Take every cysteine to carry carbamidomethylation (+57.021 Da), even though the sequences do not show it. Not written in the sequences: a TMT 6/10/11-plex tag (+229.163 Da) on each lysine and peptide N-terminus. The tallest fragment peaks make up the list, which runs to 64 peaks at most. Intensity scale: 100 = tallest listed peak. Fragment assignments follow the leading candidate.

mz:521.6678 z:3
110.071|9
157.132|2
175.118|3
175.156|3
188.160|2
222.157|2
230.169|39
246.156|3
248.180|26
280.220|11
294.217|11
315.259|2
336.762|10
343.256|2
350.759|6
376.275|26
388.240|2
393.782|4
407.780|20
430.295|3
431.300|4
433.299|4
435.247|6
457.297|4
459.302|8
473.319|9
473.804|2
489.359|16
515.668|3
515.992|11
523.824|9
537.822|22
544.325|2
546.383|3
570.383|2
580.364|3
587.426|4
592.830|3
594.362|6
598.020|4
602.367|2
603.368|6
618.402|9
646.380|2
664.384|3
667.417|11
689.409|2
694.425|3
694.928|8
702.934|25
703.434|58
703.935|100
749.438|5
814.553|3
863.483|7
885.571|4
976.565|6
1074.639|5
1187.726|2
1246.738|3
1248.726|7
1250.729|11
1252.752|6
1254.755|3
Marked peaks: 230.169: cleaved tag; 294.217: b1^2; 350.759: b2^2; 376.275: y1; 407.780: b3^2; 489.359: y2; 515.668: prec-18^3; 515.992: prec-17^3; 537.822: b5^2; 587.426: b1; 594.362: b6^2; 618.402: y3; 749.438: y4; 814.553: b3; 863.483: y5; 976.565: y6; 1074.639: b5; 1187.726: b6
Likeliest peptide: KINMELK (prob. 80%); or KLNMELK (prob. 15%)
These differ only by I and L, which have the same mass.
Neutral mass: 1561.982 Da

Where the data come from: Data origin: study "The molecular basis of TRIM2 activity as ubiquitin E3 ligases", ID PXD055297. Species listed for the study: Homo sapiens and Mus musculus. Recorded for this sample: method: TMT isobaric labelling, high pH reversed-phase fractionation, nanoLC-MS/MS DDA; fraction: fraction 7. The proteins were cleaved with trypsin. Fragmentation method: HCD.